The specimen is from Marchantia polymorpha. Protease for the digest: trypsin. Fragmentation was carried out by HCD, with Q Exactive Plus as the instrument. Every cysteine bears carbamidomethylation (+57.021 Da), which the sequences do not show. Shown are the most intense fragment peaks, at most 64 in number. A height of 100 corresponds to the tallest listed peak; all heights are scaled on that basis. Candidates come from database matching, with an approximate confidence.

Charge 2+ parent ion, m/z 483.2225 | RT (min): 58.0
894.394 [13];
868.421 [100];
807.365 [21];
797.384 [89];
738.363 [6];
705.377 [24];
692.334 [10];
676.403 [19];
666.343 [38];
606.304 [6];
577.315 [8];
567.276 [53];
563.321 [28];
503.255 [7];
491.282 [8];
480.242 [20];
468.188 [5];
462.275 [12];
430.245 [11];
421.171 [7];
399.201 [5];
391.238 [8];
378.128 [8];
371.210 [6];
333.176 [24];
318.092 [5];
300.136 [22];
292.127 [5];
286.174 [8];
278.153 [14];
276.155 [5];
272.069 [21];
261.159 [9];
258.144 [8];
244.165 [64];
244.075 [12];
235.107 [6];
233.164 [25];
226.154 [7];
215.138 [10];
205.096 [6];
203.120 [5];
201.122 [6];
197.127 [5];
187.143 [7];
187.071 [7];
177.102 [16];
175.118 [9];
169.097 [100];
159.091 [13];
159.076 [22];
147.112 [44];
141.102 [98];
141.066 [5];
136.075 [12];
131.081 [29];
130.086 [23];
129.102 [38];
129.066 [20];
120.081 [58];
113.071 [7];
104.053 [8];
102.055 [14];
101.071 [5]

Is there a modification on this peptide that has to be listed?
No reportable modification.

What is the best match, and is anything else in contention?
ASDDFWPK 0.99

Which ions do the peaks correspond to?
244.165: y2+, 120.081: Imm-F, 147.112: y1+, 129.102: y1-H2O+, 131.081: a2+, 130.086: y1-NH3+, 159.076: b2+, 807.365: y6+, 159.091: Imm-W, 894.394: y7+, 430.245: y3+, 692.334: y5+, 577.315: y4+, 378.128: int DDF, 226.154: y2-H2O+, 141.066: b2-H2O+, 318.092: int SDD
Another precursor seems to contribute: ECITALMK (2+, m/z 483.24): 278.153: y2+, 391.238: y3+, 462.275: y4+, 563.321: y5+, 676.403: y6+